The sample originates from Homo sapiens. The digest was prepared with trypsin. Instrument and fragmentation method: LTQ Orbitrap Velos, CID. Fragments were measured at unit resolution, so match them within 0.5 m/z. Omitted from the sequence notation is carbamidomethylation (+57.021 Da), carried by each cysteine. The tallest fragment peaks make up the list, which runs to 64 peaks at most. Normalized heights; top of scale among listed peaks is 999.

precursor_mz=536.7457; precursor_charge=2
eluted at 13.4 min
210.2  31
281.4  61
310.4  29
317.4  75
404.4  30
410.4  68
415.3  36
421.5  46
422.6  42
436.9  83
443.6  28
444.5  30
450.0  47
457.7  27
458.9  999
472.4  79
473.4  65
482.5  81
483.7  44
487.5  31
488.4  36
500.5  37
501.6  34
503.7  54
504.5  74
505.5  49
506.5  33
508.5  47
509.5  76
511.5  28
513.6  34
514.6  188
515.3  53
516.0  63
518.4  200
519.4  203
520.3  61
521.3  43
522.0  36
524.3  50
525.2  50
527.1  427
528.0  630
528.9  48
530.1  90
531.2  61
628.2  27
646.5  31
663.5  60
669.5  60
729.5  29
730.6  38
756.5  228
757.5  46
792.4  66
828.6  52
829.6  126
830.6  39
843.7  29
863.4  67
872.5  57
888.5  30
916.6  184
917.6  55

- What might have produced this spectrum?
  GVCSCVEAGK(+6) [near certain, 99%]

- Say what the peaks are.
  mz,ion
210.2,y2
281.4,y3
317.4,b3
404.4,b4
410.4,y4
458.9,y8++
509.5,y5
528.0,precursor-H2O++
663.5,b6
669.5,y6
756.5,y7
757.5,y7 iso1
792.4,b7
863.4,b8
916.6,y8
917.6,y8 iso1

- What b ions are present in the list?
  b3, b4, b6, b7 and b8.

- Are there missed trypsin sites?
  No.

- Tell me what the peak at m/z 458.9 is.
  Peak m/z 458.9 -> y8++: the last 8 residues (CSCVEAGK), charge 2+.